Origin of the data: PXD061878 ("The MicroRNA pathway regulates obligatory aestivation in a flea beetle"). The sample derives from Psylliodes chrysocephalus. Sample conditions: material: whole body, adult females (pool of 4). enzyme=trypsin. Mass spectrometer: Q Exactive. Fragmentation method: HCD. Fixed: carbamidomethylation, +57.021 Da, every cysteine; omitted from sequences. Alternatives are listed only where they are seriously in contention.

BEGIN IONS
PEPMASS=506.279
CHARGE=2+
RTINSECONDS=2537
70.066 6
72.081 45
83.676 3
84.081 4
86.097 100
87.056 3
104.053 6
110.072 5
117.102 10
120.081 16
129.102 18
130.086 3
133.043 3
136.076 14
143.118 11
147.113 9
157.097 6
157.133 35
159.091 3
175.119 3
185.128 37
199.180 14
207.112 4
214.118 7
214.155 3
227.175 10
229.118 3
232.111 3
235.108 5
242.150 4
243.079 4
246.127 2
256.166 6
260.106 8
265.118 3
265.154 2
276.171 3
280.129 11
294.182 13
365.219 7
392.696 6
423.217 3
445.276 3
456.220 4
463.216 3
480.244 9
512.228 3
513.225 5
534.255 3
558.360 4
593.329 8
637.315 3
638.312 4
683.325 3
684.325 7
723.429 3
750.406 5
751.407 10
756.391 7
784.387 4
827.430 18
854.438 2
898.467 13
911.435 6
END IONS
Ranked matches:
* IAAYIDAFK: near certain, 99%
Monoisotopic mass: 1010.5437 Da | Share of listed intensity explained: 57% | Bonds covered: 8 of 8 | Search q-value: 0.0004 | Measured neutral mass: 1010.543 Da
Annotated peaks: {"immonium K-NH3": 84.081, "immonium L/I": 86.097, "immonium F": 120.081, "y1-H2O": 129.102, "y1-NH3": 130.086, "immonium Y": 136.076, "y1": 147.113, "a2": 157.133, "b2": 185.128, "int AY-CO": 207.112, "int ID": 229.118, "y4-NH3++": 232.111, "int AY": 235.108, "b3": 256.166, "y2-H2O": 276.171, "y2": 294.182, "y3": 365.219, "y4-NH3": 463.216, "y4": 480.244, "y5": 593.329, "y6": 756.391, "y7": 827.430, "y8": 898.467}